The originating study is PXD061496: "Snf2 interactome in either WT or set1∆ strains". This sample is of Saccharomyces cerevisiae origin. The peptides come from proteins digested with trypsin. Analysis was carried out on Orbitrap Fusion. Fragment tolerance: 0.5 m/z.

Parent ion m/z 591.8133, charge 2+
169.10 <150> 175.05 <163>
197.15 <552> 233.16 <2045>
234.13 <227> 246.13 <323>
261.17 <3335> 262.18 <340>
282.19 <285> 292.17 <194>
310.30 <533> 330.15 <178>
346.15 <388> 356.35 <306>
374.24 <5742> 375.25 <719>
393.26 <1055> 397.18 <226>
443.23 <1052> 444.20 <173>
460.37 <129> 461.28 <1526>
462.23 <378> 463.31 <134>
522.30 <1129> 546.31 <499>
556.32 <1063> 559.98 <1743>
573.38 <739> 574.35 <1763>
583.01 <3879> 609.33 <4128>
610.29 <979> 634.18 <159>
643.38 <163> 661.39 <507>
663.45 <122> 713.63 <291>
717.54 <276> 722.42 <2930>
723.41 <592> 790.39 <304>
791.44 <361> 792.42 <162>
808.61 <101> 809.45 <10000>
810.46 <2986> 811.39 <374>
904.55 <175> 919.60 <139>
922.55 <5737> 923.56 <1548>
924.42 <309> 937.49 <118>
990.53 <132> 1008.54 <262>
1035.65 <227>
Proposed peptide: M[Oxidation]LLSLSEFAR (confidence 99%)
Modifications: oxidation on M1
Formula: C52H87N13O16S
Error: +0.5 ppm
Protein match: Transcription regulatory protein SNF2 (SNF2, P22082)
Location: 293-302
Protein's organism: Saccharomyces cerevisiae
Residues whose order the peaks leave open: none
Fragment assignments: y7 809.45, b3 374.24, y8 922.55, y5 609.33, p-H2O^2 583.01, b2 261.17, y7 13C 810.46, y6 722.42, a2 233.16, b5 574.35, y8 13C 923.56, b4 461.28, y4 522.30, b5-H2O 556.32, y3 393.26, b4-H2O 443.23, y5 13C 610.29, y6 13C 723.41, b6 661.39, a5 546.31, a3 346.15, b4 13C 462.23, y7-H2O 791.44, y2 246.13, b3-H2O 356.35, b7 790.39, b9 1008.54, y9 1035.65, y8-H2O 904.55, b4-H2O 13C 444.20, b6-H2O 643.38, b9-H2O 990.53, b8 937.49